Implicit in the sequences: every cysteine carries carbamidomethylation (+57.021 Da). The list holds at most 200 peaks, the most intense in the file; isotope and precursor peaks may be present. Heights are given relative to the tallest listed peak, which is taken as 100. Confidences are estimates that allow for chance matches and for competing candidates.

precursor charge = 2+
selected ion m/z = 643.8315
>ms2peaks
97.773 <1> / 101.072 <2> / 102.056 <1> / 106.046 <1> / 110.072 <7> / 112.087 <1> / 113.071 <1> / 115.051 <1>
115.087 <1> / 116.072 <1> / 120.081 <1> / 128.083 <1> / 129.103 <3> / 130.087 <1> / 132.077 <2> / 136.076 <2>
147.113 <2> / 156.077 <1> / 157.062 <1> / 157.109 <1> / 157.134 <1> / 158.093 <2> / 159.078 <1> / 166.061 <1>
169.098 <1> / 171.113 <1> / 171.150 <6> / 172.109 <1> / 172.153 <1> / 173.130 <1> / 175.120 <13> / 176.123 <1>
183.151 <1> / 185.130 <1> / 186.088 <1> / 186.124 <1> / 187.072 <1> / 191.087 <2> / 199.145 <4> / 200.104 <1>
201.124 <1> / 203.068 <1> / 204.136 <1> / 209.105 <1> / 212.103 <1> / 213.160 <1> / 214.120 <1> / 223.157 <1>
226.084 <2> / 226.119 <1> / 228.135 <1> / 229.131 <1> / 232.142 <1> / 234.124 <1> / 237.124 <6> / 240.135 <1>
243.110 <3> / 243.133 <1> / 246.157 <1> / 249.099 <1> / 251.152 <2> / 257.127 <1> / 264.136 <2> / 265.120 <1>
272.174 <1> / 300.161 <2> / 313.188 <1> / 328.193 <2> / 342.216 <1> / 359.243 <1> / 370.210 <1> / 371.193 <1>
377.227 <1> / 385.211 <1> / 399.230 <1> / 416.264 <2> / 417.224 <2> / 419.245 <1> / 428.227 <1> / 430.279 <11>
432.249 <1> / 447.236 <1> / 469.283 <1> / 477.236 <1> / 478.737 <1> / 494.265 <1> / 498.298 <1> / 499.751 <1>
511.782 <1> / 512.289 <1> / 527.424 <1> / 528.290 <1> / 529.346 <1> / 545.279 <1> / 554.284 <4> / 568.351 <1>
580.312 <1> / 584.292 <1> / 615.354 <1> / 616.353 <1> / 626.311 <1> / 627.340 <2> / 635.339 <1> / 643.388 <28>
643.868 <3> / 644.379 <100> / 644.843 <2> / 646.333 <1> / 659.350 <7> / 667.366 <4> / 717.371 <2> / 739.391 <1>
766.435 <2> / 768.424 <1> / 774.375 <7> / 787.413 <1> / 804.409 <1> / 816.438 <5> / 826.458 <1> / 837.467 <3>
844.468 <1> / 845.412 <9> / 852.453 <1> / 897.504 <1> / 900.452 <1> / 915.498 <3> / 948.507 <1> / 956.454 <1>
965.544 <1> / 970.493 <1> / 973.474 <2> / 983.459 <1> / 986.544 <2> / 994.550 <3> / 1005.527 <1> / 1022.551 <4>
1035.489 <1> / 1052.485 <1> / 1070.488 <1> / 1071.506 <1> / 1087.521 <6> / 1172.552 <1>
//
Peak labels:
m/z 175.120: y(1)
m/z 232.142: y(2)
m/z 417.224: y(4)
m/z 554.284: y(5)
m/z 667.366: y(6)
m/z 766.435: y(7)
m/z 837.467: y(8)
m/z 419.245: y(8)²⁺
m/z 965.544: y(9)
m/z 1022.551: y(10)
m/z 511.782: y(10)²⁺
m/z 265.120: b(2)
m/z 157.109: y(1)-H2O
m/z 158.093: y(1)-NH3
m/z 948.507: y(9)-NH3
m/z 1005.527: y(10)-NH3
m/z 852.453: b(8)-H2O
m/z 237.124: a(2)
m/z 243.110: internal ANG
m/z 257.127: internal GQA
m/z 101.072: Q immonium
m/z 110.072: H immonium
m/z 112.087: R-NH3 immonium
m/z 136.076: Y immonium
m/z 176.123: y(1)+i
Top hit: TYGQAVLHANGR
Est. probability: 0.90
Other candidates: none found
Mods: none | Monoisotopic mass: 1285.6527 Da | Intensity explained: 17% | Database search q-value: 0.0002 | From protein: TQXA domain-containing protein (SRIMR7_26685, A0ABY3Z6I0) | Observed mass: 1285.648 Da
Probably co-isolated: VVNQADGNELAR, 2+, precursor 643.33. Ions: b(2) 199.145, y(2) 246.157, b(3) 313.188, y(3) 359.243, y(6) 659.350, y(7) 774.375, y(8) 845.412, y(9) 973.474, y(10) 1087.521

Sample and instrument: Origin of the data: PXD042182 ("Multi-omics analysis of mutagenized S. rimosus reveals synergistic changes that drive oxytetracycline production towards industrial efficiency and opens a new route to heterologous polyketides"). Source species: Streptomyces rimosus subsp. rimosus. The peptides result from digestion with trypsin. The instrument in this experiment was Q Exactive HF. Fragment m/z values are singly charged equivalents where a charge could be assigned, and as recorded otherwise.